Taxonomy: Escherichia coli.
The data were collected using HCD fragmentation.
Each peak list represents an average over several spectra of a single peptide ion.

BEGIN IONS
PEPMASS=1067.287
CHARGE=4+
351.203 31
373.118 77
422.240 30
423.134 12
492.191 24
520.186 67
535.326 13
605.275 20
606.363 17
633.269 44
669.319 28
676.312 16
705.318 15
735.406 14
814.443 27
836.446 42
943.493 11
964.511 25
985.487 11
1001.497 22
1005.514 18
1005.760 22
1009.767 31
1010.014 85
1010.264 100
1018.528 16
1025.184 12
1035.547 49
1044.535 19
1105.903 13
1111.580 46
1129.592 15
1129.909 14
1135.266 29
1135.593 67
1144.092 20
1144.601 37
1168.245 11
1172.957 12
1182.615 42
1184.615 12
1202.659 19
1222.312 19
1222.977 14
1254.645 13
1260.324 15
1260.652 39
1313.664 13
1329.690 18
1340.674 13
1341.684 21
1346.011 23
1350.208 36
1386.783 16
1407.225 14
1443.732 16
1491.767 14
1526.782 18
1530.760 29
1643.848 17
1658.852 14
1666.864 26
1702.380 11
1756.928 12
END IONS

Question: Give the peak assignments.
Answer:
ion	m/z
y(3)	351.203
y(4)	422.240
y(5)	535.326
y(6)	606.363
y(7)	735.406
y(8)	836.446
y(9)	964.511
y(10)	1035.547
y(11)	1182.615
y(12)	1329.690
y(13)	1443.732
y(14)	1530.760
y(15)	1643.848
y(16)	1756.928
y(24)++	1350.208
y(25)++	1407.225
y(30)++	1666.864
y(30)+++	1111.580
y(31)++	1702.380
y(31)+++	1135.266
y(32)+++	1172.957
y(34)+++	1260.324
y(35)+++	1313.664
y(35)++++	985.487
y(36)+++	1346.011
y(36)++++	1009.767
y(10)-NH3	1018.528
y(20)-NH3++	1135.593
y(24)-NH3++	1341.684
internal-PC(cam)D	373.118
internal-C(cam)DF	423.134
internal-PC(cam)DF	520.186
internal-PC(cam)DFI	633.269
y(36)++++ isotope	1010.014
y(36)++++ 2nd isotope	1010.264
y(34)+++ isotope	1260.652

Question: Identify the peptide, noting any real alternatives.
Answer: MVPC(cam)DFIAPAITHNPLSDHHQKLLSNFFAQTEALAFGK
ID confidence: near certain, 99%